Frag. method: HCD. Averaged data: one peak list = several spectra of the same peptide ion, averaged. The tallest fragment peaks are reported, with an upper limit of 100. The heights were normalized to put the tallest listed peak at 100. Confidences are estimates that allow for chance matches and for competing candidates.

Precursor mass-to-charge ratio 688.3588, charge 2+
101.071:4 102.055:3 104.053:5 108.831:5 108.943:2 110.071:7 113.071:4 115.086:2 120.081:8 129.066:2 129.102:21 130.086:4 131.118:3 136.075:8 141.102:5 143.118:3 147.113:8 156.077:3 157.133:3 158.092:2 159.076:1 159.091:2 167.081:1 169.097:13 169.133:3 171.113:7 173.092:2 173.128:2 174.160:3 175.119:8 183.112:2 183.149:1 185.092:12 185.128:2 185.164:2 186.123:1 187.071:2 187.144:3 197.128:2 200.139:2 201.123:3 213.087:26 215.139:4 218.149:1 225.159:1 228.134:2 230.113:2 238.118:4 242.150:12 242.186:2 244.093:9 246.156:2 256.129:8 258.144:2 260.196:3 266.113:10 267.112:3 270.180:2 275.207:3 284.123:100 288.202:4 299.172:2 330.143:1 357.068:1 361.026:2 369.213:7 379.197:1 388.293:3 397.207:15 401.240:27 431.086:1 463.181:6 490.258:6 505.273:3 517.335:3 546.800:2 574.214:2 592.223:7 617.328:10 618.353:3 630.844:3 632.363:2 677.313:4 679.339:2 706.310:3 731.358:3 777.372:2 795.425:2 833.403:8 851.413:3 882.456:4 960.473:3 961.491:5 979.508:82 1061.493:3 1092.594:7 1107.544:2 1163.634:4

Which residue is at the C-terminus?
K, that is, lysine.

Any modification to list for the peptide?
No, none.

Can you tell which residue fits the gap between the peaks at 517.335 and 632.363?
The distance between the peaks is 115.028, which fits the residue mass of aspartate (D), 115.027.

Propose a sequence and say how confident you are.
DPALPSYDELKK (high)

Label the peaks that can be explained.
147.113,y1
275.207,y2
388.293,y3
517.335,y4
632.363,y5
795.425,y6
882.456,y7
979.508,y8
490.258,y8²⁺
1092.594,y9
546.800,y9²⁺
1163.634,y10
630.844,y11²⁺
213.087,b2
284.123,b3
397.207,b4
129.102,y1-H2O
130.086,y1-NH3
961.491,y8-H2O
266.113,b3-H2O
379.197,b4-H2O
185.092,a2
256.129,a3
369.213,a4
141.102,internal PA-CO
157.133,internal AL-CO
169.097,internal PA
185.128,internal AL
242.186,internal LK
463.181,internal PSYD
592.223,internal PSYDE
102.055,imm E
136.075,imm Y
267.112,b3-H2O+i

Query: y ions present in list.
y1, y2, y3, y4, y5, y6, y7, y8, y9, y10 and y11.

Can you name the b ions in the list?
b2, b3 and b4.